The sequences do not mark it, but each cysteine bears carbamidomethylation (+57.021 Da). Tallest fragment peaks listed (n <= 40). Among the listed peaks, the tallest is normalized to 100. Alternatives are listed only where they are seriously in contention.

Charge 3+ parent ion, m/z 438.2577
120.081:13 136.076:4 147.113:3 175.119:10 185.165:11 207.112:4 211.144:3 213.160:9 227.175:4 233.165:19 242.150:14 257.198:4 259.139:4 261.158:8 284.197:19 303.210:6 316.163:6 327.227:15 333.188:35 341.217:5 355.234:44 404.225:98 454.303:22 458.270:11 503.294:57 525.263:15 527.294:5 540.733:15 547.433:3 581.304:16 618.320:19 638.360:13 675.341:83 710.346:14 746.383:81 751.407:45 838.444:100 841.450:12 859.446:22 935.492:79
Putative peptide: LVAAVLAGDVAGTR
Est. probability: 99%
Runners-up: none found
PTMs: none
Elemental formula: C57H101N17O18
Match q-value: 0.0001
Protein: Uncharacterized protein (CHLRE_09g417200v5, A8J538)
Position in protein: 268-281
Taxon: Chlamydomonas reinhardtii
Observed mass: 1311.751 Da
Residues the ladder does not order: L1-V2, G12-T13
Assignments: 404.225: y4, 675.341: y7, 746.383: y8, 503.294: y5, 355.234: b4, 333.188: y3, 454.303: b5, 284.197: b3, 618.320: y6, 242.150: int(VAA), 841.450: y9-18, 185.165: a2, 175.119: y1, 213.160: b2, 316.163: y3-17, 341.217: int(VAAV), 259.139: y2-17

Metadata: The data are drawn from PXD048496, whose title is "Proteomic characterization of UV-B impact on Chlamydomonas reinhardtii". Sample organism: Chlamydomonas reinhardtii. The sample: material: cells, membrane-enriched pellet; treatment: control (UV-B blocked); time: 16 h; medium: High Salt Medium. The enzyme used for digestion was trypsin. The instrument used was Q Exactive HF.